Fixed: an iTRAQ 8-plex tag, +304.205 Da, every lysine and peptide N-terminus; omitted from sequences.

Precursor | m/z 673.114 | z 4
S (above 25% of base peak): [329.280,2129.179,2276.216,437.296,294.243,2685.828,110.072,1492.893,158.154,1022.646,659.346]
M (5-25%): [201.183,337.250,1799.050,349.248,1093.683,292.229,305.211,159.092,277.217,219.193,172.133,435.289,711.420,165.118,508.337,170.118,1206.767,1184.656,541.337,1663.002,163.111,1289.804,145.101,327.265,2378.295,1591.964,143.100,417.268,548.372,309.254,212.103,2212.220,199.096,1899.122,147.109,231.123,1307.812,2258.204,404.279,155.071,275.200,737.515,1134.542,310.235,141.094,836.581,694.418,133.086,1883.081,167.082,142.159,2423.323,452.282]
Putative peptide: KVADALTNAVAHVDDM(+15.99)PNAL, 80% / KVADALTNAVAHVDDMP(+15.99)NAL, 20%
Localization is not certain.
Protein: Hemoglobin subunit alpha (HBA1, P69905) | Position in protein: 62-81 | Organism: Homo sapiens | Neutral mass: 2688.427 Da
Peak assignments (first sequence):
110.072  imm H
305.211  whole tag
737.515  b(1)
836.581  b(2)
1022.646  b(4)
1093.683  b(5)
1206.767  b(6)
1289.804  b(7)-H2O
1307.812  b(7)
1492.893  b(9)
1591.964  b(10)
1663.002  b(11)
1899.122  b(13)
2129.179  b(15)
2212.220  b(16)-CH4SO
2258.204  b(16)-H2O
2276.216  b(16)
2423.323  b(18)-CH4SO

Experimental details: Source species: Homo sapiens. Conditions of this sample: material: wound scraping; clinical group: neuropathic diabetic foot ulcer. The protease used was trypsin. These spectra were measured on Q Exactive. The software merged each recognised isotope cluster into one peak at charge 1.